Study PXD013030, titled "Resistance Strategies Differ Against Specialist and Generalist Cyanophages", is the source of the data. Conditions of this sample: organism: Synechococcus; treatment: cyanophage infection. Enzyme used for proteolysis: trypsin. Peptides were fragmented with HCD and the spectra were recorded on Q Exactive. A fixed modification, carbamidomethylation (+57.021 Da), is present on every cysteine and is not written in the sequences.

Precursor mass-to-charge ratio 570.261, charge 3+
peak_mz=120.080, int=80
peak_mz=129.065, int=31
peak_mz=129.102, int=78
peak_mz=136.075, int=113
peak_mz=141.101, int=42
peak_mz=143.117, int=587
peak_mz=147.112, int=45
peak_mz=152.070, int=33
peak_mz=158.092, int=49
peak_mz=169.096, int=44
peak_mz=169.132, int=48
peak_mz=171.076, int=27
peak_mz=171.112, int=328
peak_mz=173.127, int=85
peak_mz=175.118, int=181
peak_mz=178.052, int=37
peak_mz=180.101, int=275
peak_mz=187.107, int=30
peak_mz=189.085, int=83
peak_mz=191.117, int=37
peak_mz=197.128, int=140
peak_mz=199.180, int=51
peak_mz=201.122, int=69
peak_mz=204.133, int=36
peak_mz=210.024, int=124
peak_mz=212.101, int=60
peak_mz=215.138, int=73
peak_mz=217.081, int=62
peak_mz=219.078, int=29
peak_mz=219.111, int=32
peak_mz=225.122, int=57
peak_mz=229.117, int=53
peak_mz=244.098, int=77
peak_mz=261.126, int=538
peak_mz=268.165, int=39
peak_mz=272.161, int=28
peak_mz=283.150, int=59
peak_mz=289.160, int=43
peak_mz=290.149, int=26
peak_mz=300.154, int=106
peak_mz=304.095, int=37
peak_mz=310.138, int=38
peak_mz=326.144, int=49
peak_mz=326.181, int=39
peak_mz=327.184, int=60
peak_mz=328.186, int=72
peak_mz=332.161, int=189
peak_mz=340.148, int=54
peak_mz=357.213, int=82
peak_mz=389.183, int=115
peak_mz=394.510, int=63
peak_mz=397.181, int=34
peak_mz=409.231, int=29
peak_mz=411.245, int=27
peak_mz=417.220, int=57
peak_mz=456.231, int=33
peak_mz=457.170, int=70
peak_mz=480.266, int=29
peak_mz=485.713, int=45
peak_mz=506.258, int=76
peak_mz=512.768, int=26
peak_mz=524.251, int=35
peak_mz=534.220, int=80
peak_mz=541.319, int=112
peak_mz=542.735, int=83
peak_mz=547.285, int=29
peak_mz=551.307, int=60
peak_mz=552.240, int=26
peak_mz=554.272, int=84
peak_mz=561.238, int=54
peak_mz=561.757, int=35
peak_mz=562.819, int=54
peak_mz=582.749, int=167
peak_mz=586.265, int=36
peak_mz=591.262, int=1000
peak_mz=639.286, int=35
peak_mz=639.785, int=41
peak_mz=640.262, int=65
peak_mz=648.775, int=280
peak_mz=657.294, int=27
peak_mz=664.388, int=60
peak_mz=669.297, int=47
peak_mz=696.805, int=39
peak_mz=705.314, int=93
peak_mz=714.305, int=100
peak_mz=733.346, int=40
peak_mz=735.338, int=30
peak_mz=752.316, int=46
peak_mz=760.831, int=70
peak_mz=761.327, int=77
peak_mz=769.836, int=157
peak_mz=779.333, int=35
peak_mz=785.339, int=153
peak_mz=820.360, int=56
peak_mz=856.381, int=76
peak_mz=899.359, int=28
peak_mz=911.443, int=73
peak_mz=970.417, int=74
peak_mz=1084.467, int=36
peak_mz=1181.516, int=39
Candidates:
1) AVELDPNNAACHQNR, probability 0.90
Modifications: only the fixed ones; Elemental formula: C68H109N25O25S; Theoretical neutral mass: 1707.7747 Da; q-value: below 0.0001; Order taken from the database: A1-V2
Assigned peaks: 175.118 y1 | 289.160 y2 | 417.220 y3 | 554.272 y4 | 714.305 y5 | 785.339 y6 | 856.381 y7 | 970.417 y8 | 485.713 y8(2+) | 1084.467 y9 | 542.735 y9(2+) | 1181.516 y10 | 591.262 y10(2+) | 648.775 y11(2+) | 705.314 y12(2+) | 769.836 y13(2+) | 171.112 b2 | 300.154 b3 | 158.092 y1-NH3 | 534.220 y9-NH3(2+) | 582.749 y10-NH3(2+) | 640.262 y11-NH3(2+) | 696.805 y12-NH3(2+) | 760.831 y13-H2O(2+) | 761.327 y13-NH3(2+) | 143.117 a2 | 272.161 a3 | 201.122 internal-VE-CO | 212.101 internal-PN | 229.117 internal-VE | 326.144 internal-PNN | 397.181 internal-PNNA